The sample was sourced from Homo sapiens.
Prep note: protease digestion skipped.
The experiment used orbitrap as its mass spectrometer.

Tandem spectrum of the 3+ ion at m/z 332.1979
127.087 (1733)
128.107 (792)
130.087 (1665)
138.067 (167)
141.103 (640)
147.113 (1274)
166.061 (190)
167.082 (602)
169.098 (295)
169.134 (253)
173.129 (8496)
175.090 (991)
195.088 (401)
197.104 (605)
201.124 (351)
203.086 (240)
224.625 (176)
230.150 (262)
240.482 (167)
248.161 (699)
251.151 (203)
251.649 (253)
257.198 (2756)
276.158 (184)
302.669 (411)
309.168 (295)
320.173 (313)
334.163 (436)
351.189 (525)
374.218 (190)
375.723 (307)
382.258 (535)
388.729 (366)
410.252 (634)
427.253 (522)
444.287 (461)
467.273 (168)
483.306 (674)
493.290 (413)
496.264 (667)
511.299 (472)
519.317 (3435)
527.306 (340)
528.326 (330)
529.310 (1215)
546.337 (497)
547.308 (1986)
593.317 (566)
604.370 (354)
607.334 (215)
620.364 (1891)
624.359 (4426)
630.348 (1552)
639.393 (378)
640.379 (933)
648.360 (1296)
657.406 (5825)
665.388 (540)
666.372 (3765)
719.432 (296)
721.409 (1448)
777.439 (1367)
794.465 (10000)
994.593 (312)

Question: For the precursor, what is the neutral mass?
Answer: Mass (neutral) 993.572 Da, computed as (m/z − 1.00728) × 3.

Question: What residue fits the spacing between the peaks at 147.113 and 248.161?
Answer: A residue mass of 101.048, that of threonine (T), matches the observed gap of 101.048.

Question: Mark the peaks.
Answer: 794.47 y7+; 173.13 a2+; 657.41 y6+; 620.36 a6+; 130.09 y1-NH3+; 630.35 b6-H2O+; 777.44 y7-NH3+; 648.36 b6+; 147.11 y1+; 640.38 y6-NH3+; 248.16 y2+; 410.25 internal GRPV; 351.19 internal HGR; 427.25 y4-NH3+; 444.29 y4+; 195.09 internal HG; 639.39 y6-H2O+; 388.73 y7-H2O++; 201.12 b2+; 320.17 b3-H2O+; 230.15 y2-H2O+; 251.15 internal IH; 374.22 b7++; 276.16 b5++

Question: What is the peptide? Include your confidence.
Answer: SIHGRPVTK 0.99

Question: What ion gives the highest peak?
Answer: m/z 794.465 is assigned as y7+, that is, the last 7 residues (HGRPVTK), charge 1+.

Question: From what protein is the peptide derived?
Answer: Protein FAM13A (FAM13A, O94988), residues 817 to 825.

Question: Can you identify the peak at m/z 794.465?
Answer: m/z 794.465, ion y7+, the last 7 residues (HGRPVTK), charge 1+.